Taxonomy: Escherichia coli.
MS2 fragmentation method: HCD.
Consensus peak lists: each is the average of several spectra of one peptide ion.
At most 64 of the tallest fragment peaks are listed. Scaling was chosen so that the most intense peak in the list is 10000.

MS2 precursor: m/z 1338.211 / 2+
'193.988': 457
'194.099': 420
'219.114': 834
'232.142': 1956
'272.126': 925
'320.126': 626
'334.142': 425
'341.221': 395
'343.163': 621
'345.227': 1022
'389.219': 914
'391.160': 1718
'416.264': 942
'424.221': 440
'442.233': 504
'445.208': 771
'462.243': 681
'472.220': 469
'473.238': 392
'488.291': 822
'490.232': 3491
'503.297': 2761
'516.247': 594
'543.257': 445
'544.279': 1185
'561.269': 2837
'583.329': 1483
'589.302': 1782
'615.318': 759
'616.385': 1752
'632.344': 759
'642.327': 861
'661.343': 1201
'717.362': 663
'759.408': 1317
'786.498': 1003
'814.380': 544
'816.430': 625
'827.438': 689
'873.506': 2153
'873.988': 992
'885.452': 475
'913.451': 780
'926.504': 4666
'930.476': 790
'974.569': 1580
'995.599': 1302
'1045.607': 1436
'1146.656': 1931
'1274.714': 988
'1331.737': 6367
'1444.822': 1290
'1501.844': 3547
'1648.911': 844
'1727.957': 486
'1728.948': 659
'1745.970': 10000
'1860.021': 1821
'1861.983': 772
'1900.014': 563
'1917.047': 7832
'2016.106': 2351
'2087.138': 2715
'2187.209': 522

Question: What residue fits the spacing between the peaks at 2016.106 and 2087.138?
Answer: The residue mass of alanine (A) is 71.037, which matches the gap of 71.032.

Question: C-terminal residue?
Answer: That is arginine (R).

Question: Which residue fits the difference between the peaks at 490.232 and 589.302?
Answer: The interval measures 99.070 and matches valine (V), residue mass 99.068.

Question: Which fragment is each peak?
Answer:
232.142 → y2
345.227 → y3
416.264 → y4
503.297 → y5
616.385 → y6
974.569 → y10
1045.607 → y11
1146.656 → y12
1274.714 → y13
1331.737 → y14
1444.822 → y15
1501.844 → y16
1648.911 → y17
1745.970 → y18
1860.021 → y19
1917.047 → y20
2016.106 → y21
2087.138 → y22
272.126 → b3
490.232 → b5
589.302 → b6
759.408 → b8
816.430 → b9
930.476 → b10
1727.957 → y18-H2O
1728.948 → y18-NH3
1900.014 → y20-NH3
472.220 → b5-H2O
642.327 → b7-H2O
913.451 → b10-NH3
462.243 → a5
219.114 → internal FA
320.126 → internal GDF
334.142 → internal DFA
341.221 → internal AVAV
389.219 → internal FAVA
391.160 → internal GDFA

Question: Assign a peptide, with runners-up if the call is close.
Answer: VGDFAVAVGNPFGLGQTATSGIISALGR
Confidence: 99%

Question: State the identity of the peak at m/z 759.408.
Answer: That peak, m/z 759.408, is b8: the first 8 residues (VGDFAVAV), charge 1+.

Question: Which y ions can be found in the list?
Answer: y2, y3, y4, y5, y6, y10, y11, y12, y13, y14, y15, y16, y17, y18, y19, y20, y21 and y22.

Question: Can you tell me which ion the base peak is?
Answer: The signal at m/z 1745.970 corresponds to y18, namely the last 18 residues (PFGLGQTATSGIISALGR), charge 1+.

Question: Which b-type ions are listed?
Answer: b3, b5, b6, b8, b9 and b10.